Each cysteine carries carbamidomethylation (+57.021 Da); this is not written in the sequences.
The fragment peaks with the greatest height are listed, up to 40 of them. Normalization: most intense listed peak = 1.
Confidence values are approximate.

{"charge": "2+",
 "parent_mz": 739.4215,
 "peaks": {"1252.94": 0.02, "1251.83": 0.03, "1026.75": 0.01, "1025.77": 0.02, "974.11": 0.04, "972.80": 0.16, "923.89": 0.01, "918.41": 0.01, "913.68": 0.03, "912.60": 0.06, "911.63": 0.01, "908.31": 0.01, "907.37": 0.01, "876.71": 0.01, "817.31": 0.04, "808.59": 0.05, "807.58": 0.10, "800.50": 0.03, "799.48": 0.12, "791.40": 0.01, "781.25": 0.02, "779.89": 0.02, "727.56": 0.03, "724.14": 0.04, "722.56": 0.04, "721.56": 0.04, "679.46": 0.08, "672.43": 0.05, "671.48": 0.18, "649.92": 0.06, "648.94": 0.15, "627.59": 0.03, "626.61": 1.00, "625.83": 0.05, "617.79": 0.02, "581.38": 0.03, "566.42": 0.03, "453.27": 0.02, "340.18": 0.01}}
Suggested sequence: LLPELLQPYTER(+6.02)
Conf.: 90%
Could also be: none found
Monoisotopic mass: 1476.8284 Da; Error: +0.1 ppm; Backbone bonds with an ion: 4 of 11; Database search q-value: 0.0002; Taxon: Homo sapiens; Neutral mass: 1476.828 Da
Assigned peaks:
b5 566.42
y10^2 626.61
y5 671.48
y5 isotope 672.43
b6 679.46
y6 799.48
y6 isotope 800.50
b7 807.58
b7 isotope 808.59
y7 912.60
y7 isotope 913.68
y10 1251.83
y10 isotope 1252.94

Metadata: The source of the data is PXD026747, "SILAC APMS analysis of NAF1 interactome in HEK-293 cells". Sample organism: Homo sapiens. Sample conditions: strain: Flp-In T-REx 293; material: cells; time: 3 h induction. Protein cleavage by trypsin. The experiment used LTQ Orbitrap Elite as its mass spectrometer. Fragment tolerance: 0.5 m/z.